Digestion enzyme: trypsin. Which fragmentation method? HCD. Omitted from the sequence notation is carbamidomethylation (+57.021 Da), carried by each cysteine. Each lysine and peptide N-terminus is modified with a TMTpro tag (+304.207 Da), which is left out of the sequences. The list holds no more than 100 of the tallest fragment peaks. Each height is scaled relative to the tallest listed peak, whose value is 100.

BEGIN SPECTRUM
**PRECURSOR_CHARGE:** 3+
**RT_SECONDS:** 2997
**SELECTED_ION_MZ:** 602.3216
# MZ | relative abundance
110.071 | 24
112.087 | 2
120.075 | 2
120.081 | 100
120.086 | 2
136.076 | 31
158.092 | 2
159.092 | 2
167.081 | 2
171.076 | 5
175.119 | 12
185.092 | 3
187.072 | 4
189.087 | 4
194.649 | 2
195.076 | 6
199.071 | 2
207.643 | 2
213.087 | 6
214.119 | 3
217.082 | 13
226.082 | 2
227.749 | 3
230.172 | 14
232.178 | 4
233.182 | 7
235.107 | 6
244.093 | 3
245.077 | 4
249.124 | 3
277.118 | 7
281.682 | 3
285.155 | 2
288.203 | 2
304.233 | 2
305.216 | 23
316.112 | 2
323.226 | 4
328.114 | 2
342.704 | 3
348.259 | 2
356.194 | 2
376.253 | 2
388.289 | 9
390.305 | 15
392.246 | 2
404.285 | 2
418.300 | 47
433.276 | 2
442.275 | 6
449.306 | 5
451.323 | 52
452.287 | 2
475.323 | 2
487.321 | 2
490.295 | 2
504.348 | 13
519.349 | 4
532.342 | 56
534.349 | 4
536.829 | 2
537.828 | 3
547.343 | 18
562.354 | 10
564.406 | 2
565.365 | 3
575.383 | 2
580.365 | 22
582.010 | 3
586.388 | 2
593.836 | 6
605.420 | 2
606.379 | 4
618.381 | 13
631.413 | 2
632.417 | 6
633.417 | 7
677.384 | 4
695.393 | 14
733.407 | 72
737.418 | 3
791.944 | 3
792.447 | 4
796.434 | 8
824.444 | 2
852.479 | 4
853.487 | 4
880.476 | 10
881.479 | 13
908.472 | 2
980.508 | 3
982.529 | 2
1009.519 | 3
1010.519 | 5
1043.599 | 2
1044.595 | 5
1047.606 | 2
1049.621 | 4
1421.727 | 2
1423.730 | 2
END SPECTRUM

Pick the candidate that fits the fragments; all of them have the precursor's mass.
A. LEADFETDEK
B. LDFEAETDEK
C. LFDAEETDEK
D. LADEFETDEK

Answer A: LEADFETDEK.

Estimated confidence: 99%
Annotation: 120.081 = immonium F, 187.072 = int. AD, 189.087 = int. TD-CO, 199.071 = int. TD-H2O, 217.082 = int. TD, 245.077 = int. DE, 249.124 = int. FE-CO, 277.118 = int. FE, 281.682 = y2-H2O^2, 305.216 = cleaved tag, 316.112 = int. EAD, 390.305 = a1, 418.300 = b1, 451.323 = y1, 519.349 = a2, 547.343 = b2, 562.354 = y2-H2O, 580.365 = y2, 618.381 = b3, 677.384 = y3-H2O, 695.393 = y3, 733.407 = b4, 796.434 = y4, 852.479 = a5, 853.487 = a5+i, 880.476 = b5, 1009.519 = b6